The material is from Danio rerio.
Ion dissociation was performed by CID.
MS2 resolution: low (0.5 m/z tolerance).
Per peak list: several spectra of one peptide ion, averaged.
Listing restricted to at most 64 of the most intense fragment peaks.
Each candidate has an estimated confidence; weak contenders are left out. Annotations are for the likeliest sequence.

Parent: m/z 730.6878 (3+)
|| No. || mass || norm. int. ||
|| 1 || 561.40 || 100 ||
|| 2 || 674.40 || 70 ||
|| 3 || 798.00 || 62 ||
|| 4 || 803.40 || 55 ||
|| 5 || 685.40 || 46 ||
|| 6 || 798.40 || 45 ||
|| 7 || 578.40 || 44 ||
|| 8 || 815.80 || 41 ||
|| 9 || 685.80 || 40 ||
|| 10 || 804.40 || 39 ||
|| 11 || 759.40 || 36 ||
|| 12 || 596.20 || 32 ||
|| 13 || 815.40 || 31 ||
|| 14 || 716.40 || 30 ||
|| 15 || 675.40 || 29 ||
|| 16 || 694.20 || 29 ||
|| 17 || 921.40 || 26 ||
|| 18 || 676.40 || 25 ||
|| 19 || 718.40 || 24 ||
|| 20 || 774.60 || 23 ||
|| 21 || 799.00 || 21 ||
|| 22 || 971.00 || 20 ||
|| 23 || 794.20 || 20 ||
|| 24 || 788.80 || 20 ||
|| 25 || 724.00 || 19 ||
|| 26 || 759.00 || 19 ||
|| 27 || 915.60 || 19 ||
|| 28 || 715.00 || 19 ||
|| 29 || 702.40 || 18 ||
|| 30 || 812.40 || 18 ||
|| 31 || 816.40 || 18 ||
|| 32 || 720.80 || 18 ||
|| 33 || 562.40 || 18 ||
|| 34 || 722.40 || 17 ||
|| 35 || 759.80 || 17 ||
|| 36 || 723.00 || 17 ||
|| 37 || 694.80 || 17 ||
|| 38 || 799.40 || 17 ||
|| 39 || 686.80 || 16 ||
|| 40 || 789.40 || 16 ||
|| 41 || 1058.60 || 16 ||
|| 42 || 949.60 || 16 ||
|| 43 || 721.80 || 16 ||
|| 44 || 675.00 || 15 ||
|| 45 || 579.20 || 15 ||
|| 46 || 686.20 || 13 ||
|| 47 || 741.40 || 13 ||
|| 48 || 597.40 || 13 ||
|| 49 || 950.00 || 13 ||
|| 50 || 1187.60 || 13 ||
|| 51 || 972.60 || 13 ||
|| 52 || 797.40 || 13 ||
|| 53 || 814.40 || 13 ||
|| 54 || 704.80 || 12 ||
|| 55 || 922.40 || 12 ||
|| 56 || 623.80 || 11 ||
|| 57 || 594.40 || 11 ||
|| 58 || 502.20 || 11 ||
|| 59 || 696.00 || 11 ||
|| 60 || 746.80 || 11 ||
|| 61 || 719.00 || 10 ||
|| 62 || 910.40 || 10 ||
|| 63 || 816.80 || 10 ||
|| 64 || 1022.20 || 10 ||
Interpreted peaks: 561.40 (y5) | 674.40 (y6 +L) | 803.40 (y7 +E) | 502.20 (y9^2 +SI) | 716.40 (y13^2) | 798.00 (y14^2 +Y) | 949.60 (y17^2 +FGV) | 596.20 (b5) | 759.40 (b6 +Y) | 1058.60 (b9 +GEI) | 1187.60 (b10 +E) | 594.40 (b10^2) | 759.00 (b13^2 +SIE) | 815.80 (b14^2 +L) | 685.40 (b12-H2O^2) | 562.40 (y5 iso1)
Best hit: EYFGVYGEIESIELPTDTK [0.99]
PTMs: none | Calculated mass: 2189.0416 Da | Intensity explained: 39% | Bonds covered: 8 of 18 | Order not shown by the fragments: E1-Y2, F3-V5, G7-I9, S11-I12, P15-K19